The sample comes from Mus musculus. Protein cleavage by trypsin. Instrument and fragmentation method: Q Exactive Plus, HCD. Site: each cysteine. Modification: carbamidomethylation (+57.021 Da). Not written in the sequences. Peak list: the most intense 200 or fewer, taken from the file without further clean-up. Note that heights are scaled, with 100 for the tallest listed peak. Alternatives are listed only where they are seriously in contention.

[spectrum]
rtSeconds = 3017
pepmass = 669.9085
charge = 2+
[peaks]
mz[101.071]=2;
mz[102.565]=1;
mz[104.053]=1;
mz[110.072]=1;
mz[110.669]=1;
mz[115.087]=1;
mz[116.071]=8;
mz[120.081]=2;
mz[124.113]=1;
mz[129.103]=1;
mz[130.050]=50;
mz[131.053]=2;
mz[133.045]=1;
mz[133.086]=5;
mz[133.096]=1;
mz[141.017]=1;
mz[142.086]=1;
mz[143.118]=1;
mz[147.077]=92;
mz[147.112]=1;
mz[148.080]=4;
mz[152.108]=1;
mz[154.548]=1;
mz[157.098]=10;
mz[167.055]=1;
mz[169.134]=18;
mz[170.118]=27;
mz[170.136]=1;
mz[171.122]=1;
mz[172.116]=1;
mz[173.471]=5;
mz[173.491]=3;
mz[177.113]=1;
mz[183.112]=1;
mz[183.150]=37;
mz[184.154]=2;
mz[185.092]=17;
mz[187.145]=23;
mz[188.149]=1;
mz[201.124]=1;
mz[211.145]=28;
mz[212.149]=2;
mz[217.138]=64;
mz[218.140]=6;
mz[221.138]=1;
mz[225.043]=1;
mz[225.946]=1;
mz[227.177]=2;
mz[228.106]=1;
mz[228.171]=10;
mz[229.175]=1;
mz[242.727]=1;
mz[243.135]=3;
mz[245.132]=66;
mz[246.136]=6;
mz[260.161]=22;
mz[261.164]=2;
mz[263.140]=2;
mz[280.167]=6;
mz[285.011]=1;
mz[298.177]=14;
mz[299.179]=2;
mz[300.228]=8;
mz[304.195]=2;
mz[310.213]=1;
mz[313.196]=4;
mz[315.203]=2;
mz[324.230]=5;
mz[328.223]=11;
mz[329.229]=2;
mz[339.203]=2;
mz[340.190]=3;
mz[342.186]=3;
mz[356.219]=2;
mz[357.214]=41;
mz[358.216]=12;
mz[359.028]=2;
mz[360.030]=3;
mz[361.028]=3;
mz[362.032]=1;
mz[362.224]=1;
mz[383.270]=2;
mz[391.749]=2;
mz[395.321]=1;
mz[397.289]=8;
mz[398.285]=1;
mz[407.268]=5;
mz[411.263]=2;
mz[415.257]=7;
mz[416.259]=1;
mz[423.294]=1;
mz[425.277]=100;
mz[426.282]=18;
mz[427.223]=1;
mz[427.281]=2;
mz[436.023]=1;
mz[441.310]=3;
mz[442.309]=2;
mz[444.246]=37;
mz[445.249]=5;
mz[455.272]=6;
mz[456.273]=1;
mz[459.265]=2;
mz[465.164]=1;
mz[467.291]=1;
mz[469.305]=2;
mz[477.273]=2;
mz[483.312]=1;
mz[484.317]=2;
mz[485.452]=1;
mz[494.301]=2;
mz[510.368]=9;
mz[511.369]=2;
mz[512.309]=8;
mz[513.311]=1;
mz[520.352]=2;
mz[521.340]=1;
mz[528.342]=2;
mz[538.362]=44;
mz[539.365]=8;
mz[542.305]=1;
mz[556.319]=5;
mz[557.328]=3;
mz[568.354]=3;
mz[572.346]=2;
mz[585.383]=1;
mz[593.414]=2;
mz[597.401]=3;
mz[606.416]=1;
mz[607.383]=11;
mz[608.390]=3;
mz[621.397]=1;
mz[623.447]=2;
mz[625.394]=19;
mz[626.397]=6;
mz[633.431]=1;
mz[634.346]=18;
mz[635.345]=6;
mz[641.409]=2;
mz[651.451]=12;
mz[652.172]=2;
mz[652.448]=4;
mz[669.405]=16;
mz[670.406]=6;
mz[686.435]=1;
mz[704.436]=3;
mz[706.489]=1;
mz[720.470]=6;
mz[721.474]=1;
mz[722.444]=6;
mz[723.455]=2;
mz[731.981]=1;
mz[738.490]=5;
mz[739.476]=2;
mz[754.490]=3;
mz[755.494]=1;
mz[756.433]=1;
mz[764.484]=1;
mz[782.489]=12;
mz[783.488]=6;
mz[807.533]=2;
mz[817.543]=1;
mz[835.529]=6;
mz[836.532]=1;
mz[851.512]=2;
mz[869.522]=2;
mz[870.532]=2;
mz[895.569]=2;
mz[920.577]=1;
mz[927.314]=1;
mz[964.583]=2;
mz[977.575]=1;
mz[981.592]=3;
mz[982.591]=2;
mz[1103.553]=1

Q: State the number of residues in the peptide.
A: It has 11 residues.

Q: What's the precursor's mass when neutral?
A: 1337.802 Da, i.e. (m/z − 1.00728) × 2.

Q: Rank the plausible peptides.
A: IMIPLK[hydroxyisobutyryl]ISPLQ (confidence 0.90)

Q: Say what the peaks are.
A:
101.07  imm(Q)
104.05  imm(M)
130.05  y1-NH3+
131.05  y1-NH3+ 13C
147.08  y1+
148.08  y1+ 13C
157.10  internal SP-CO
183.11  internal IS-H2O
183.15  internal IP-CO
184.15  internal IP-CO 13C
185.09  internal SP
201.12  internal IS
211.15  internal IP
212.15  internal IP 13C
217.14  a2+
218.14  a2+ 13C
243.14  y2-NH3+
245.13  b2+
246.14  b2+ 13C
260.16  y2+
261.16  y2+ 13C
280.17  internal ISP-H2O
298.18  internal ISP
299.18  internal ISP 13C
300.23  internal LK[hydroxyisobutyryl]-CO
324.23  internal IPL
328.22  internal LK[hydroxyisobutyryl]
329.23  internal LK[hydroxyisobutyryl] 13C
339.20  y3-H2O+
340.19  y3-NH3+
342.19  internal MIP
357.21  y3+
358.22  y3+ 13C
391.75  b6++
411.26  internal ISPL
415.26  internal K[hydroxyisobutyryl]IS
416.26  internal K[hydroxyisobutyryl]IS 13C
425.28  internal PLK[hydroxyisobutyryl]
426.28  internal PLK[hydroxyisobutyryl] 13C
427.22  y4-NH3+
441.31  internal LK[hydroxyisobutyryl]I
444.25  y4+
445.25  y4+ 13C
455.27  b4+
456.27  b4+ 13C
512.31  internal K[hydroxyisobutyryl]ISP
513.31  internal K[hydroxyisobutyryl]ISP 13C
528.34  internal LK[hydroxyisobutyryl]IS
538.36  internal IPLK[hydroxyisobutyryl]
539.37  internal IPLK[hydroxyisobutyryl] 13C
568.35  b5+
625.39  internal PLK[hydroxyisobutyryl]IS
626.40  internal PLK[hydroxyisobutyryl]IS 13C
722.44  internal PLK[hydroxyisobutyryl]ISP
754.49  a6+
755.49  a6+ 13C
764.48  b6-H2O+
782.49  b6+
783.49  b6+ 13C
895.57  b7+
981.59  y8+
982.59  y8+ 13C

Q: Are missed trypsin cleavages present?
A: Count: 0.

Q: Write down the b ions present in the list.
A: b2, b4, b5, b6 and b7.

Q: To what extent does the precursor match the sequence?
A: The theoretical m/z is 669.9069, which gives an error of +2.4 ppm.

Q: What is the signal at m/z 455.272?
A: The signal at m/z 455.272 corresponds to b4+, namely the first 4 residues (IMIP), charge 1+.